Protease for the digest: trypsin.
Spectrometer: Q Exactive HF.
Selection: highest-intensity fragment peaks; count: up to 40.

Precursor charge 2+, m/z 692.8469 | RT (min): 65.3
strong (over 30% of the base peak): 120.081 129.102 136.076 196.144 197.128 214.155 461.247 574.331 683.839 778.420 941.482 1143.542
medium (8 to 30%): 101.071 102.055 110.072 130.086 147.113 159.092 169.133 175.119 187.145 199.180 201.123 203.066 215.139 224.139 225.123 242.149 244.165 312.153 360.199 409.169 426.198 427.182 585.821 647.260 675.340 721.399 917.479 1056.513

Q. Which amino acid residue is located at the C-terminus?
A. Arginine, R.

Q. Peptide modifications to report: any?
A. The answer is no.

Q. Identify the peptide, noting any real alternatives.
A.
1. QLSDYGFLTNAR | almost certain

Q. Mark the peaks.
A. 778.420 is y7, 1143.542 is y10, 214.155 is a2, 683.839 is parent-H2O++, 136.076 is immonium Y, 941.482 is y8, 197.128 is LT-H2O internal, 120.081 is immonium F, 574.331 is y5, 461.247 is y4, 721.399 is y6, 1056.513 is y9, 175.119 is y1, 427.182 is b4-NH3, 224.139 is b2-H2O, 242.149 is b2, 225.123 is b2-NH3, 426.198 is b4-H2O, 101.071 is a1, 201.123 is LS internal, 203.066 is SD internal, 647.260 is b6-NH3, 215.139 is LT internal, 360.199 is y3, 312.153 is b3-NH3, 187.145 is LT-CO internal

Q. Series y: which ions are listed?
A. y1, y3, y4, y5, y6, y7, y8, y9 and y10.

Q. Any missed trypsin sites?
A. Zero.

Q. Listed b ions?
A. b2.